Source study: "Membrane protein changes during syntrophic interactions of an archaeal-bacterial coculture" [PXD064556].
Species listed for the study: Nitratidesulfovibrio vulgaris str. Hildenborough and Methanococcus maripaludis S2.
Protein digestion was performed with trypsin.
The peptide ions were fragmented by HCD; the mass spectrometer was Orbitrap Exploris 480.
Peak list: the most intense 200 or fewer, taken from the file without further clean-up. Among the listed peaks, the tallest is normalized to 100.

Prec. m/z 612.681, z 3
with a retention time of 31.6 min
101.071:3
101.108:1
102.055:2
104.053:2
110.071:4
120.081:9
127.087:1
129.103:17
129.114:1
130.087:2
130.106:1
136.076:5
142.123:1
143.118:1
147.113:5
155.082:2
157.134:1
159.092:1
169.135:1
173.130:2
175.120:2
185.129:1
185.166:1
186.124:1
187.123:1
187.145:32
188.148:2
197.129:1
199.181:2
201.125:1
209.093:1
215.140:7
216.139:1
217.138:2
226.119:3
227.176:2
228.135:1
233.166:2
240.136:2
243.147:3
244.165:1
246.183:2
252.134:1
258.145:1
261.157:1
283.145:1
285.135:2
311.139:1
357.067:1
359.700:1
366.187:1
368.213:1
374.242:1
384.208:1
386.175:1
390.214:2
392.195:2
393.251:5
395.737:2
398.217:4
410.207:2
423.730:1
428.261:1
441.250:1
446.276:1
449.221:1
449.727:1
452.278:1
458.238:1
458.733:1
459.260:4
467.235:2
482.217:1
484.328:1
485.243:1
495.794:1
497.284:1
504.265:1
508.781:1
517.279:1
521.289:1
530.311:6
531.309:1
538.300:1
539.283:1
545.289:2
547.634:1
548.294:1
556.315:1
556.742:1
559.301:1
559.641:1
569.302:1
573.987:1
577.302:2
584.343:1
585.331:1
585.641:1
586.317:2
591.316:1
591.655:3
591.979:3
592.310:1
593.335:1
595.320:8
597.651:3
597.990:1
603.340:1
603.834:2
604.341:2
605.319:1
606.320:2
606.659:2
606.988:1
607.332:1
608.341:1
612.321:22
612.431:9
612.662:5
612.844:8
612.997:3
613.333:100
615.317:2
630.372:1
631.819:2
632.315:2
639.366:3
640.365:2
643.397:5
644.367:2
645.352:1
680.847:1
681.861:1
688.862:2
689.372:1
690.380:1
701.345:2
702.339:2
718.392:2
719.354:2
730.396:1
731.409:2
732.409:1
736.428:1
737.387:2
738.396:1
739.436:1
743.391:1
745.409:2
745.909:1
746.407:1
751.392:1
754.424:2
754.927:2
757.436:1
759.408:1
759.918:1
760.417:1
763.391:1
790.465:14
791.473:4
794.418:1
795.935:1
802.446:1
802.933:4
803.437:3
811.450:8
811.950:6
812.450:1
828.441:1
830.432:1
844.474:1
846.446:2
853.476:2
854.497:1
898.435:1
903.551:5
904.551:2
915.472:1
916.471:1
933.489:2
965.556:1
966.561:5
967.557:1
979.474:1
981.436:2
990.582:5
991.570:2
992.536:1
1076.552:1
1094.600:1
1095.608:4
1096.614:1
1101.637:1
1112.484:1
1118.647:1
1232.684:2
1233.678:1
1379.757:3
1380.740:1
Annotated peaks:
147.113 y1 +K
246.183 y2 +V
393.251 y3 +F
197.129 y3^2
530.311 y4 +H
643.397 y5 +L
790.465 y6 +F
395.737 y6^2
903.551 y7 +I
452.278 y7^2
990.582 y8 +S
495.794 y8^2
1118.647 y9 +Q
1232.684 y10 +N
1379.757 y11 +F
690.380 y11^2
754.424 y12^2 +K
811.450 y13^2 +N
215.140 b2 +TI
718.392 b6
359.700 b6^2
846.446 b7 +Q
423.730 b7^2
933.489 b8 +S
795.935 b13^2
129.103 y1-18
130.087 y1-17
681.861 y11-17^2
802.446 y13-18^2
802.933 y13-17^2
828.441 b7-18
915.472 b8-18
458.238 b8-18^2
458.733 b8-17^2
645.352 b11-17^2
187.145 a2
173.130 int. SI-28
201.125 int. SI
228.135 int. IN
243.147 int. NK
285.135 int. HF
374.242 int. IFL
384.208 int. HFV
390.214 int. NKF
398.217 int. FLH
545.289 int. FLHF
101.071 imm. Q
101.108 imm. K
110.071 imm. H
120.081 imm. F
130.106 y1-18+i
188.148 a2+i
531.309 y4+i
754.927 y12^2+i
791.473 y6+i
803.437 y13-17^2+i
811.950 y13^2+i
812.450 y13^2+2i
904.551 y7+i
916.471 b8-18+i
1233.678 y10+i
Top candidate: TINKFNQSIFLHFVK
Probability: 99%
PTMs: none
Elemental formula: C88H134N22O21
Bond coverage: 13 of 14
Protein: ATP/GTP-binding site motif A (P-loop) (MMP0632, Q6LZJ5)
Taxon: Methanococcus maripaludis
Neutral mass: 1835.021 Da